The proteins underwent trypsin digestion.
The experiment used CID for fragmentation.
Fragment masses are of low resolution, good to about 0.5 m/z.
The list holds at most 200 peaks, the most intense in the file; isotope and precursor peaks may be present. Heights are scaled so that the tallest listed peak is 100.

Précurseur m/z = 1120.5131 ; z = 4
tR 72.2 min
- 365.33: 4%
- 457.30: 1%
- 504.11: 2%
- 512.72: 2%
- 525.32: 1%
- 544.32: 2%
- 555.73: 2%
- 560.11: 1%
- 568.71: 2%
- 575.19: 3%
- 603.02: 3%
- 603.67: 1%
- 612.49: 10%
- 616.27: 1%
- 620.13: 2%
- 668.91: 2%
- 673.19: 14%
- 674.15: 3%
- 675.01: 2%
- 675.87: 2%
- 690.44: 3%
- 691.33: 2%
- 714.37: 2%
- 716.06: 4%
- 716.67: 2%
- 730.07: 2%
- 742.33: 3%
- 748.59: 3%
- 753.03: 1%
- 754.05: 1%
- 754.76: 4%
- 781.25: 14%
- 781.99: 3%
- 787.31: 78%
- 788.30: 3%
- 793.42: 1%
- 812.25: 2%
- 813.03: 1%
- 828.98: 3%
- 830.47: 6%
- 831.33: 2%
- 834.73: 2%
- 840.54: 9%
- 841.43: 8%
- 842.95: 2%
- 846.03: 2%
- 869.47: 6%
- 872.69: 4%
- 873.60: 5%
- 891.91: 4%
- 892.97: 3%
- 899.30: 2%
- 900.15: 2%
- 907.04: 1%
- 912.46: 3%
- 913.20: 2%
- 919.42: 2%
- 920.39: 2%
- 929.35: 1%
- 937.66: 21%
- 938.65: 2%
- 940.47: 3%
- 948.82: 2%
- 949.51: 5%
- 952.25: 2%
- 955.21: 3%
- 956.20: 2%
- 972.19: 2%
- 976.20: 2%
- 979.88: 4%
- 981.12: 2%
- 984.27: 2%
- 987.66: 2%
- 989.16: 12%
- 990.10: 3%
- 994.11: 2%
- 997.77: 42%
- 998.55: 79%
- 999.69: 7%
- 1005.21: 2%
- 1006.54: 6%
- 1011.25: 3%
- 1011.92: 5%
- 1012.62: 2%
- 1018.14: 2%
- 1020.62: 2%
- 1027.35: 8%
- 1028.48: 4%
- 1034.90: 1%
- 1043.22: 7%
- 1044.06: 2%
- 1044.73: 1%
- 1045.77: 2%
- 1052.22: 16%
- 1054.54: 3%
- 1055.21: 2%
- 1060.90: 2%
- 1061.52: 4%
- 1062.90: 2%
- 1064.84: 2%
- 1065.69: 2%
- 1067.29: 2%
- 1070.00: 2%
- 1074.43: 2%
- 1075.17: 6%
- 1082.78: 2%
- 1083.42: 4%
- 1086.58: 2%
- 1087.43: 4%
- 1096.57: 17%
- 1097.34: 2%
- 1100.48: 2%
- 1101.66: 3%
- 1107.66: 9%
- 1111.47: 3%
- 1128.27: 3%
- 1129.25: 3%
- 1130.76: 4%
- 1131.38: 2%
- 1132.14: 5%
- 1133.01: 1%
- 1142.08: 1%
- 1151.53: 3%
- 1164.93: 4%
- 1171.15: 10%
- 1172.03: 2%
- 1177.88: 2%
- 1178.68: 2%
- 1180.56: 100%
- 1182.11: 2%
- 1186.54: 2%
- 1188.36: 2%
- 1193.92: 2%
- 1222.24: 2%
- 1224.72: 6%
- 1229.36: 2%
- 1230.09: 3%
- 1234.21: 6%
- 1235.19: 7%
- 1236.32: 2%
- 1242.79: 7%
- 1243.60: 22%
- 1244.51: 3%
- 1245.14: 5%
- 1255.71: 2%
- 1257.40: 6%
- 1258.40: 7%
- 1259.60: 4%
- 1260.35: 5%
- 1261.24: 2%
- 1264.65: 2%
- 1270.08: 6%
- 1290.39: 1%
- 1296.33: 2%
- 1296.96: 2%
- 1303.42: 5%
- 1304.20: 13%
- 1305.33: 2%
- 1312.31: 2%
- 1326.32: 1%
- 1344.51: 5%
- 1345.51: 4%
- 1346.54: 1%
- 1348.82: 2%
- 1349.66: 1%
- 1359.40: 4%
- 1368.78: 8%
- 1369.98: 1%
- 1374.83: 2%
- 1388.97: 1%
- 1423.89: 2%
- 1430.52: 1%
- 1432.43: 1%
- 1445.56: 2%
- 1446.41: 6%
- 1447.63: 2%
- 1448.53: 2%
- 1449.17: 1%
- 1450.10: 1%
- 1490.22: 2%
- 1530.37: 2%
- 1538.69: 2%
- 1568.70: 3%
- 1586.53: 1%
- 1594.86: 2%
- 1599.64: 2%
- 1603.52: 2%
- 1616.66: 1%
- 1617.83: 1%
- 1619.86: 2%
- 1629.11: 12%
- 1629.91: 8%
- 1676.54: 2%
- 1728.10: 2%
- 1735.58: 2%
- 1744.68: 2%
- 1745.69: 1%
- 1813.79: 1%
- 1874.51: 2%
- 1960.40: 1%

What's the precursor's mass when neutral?
4478.023 Da, i.e. (m/z − 1.00728) × 4.

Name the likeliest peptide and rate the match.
{"[+229.1629]-QGEEPEGATESTGNQESC[+57.0215]PPGIPDTGSASRPDT[+79.9663]PGTAQK[+229.1629]": "85%"}

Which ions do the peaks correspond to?
- b3, 544.32
- y9(2+), 612.49
- b4, 673.19
- b4 isotope, 674.15
- y21-H2O(3+), 781.25
- y21(3+), 787.31
- y6, 830.47
- y6 isotope, 831.33
- y22(3+), 840.54
- b16(2+), 937.66
- y17-H2O(2+), 989.16
- y17(2+), 997.77
- b8, 1027.35
- b9-NH3, 1111.47
- y21-H2O(2+), 1171.15
- y21(2+), 1180.56
- b11, 1344.51
- b11 isotope, 1345.51
- b30(2+), 1629.11

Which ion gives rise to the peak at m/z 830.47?
The identity of the m/z 830.47 peak is y6: the last 6 residues (PGTAQK), charge 1+.

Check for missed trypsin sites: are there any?
The peptide contains none.

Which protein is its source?
Protein phosphatase 1 regulatory subunit 1A (Ppp1r1a, Q9ERT9), residues 97 to 135.

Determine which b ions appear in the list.
b3, b4, b8, b11, b16 and b30.